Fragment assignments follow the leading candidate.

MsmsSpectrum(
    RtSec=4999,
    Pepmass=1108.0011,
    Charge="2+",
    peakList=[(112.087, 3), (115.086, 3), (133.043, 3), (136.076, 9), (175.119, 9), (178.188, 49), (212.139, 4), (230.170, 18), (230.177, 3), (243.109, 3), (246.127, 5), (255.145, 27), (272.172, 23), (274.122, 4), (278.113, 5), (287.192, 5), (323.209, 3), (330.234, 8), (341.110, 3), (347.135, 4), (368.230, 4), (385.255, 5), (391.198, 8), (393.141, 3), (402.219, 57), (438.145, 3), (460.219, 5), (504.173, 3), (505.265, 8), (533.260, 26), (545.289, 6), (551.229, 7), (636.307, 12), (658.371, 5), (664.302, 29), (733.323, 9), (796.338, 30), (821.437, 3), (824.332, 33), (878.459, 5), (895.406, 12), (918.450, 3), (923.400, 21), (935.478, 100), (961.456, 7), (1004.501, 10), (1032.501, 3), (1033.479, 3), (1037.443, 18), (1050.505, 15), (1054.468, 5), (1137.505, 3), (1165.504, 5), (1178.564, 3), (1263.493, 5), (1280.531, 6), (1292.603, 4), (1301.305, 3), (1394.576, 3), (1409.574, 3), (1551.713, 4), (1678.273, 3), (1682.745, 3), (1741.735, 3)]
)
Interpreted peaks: y1 +R at 175.12, y2 +P at 272.17, y3 +I at 385.26, y4 +C(cam) at 545.29, y5 +L at 658.37, y6 +Y at 821.44, y7 +G at 878.46, y8 +G at 935.48, y9 +N(deam) at 1050.51, y10 +Q at 1178.56, y11 +N at 1292.60, y13 +C(cam)V at 1551.71, y14 +M at 1682.75, b1 +(tmt)-G at 287.19, b2 +D at 402.22, b3 +M at 533.26, b4 +M at 664.30, b5 +C(cam) at 824.33, b6 +V at 923.40, b7 +N at 1037.44, b8 +Q at 1165.50, b9 +N(deam) at 1280.53, b11 +GG at 1394.58, y2-NH3 at 255.15, y3-NH3 at 368.23, y8-NH3 at 918.45, y9-NH3 at 1033.48, b9-NH3 at 1263.49, a3 at 505.27, a4 at 636.31, a5 at 796.34, a6 at 895.41, a8 at 1137.51, int. NQ at 243.11, int. LC(cam)-CO at 246.13, int. LC(cam) at 274.12, int. GGY at 278.11, int. GGYL at 391.20, int. N(deam)GGY at 393.14, imm(R-NH3) at 112.09, imm(C(cam)) at 133.04, imm(Y) at 136.08, cleaved tag at 230.17
ID: (tmt)-GDMMC(cam)VNQN(deam)GGYLC(cam)IPR
Conf.: very strong
Mods: a TMT 6/10/11-plex tag on the N-terminus, carbamidomethylation on C5, deamidation on N9 and carbamidomethylation on C14 | Theoretical neutral mass: 2213.9893 Da | Precursor mass error: -0.7 ppm | Intensity explained: 80% | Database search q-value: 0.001 | Precursor neutral mass: 2213.988 Da | Residues the ladder does not order: none

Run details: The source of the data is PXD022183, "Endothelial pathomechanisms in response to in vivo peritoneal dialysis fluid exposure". Derived from Homo sapiens. The protease used was trypsin. Fragmentation was carried out by HCD, with Q Exactive as the instrument.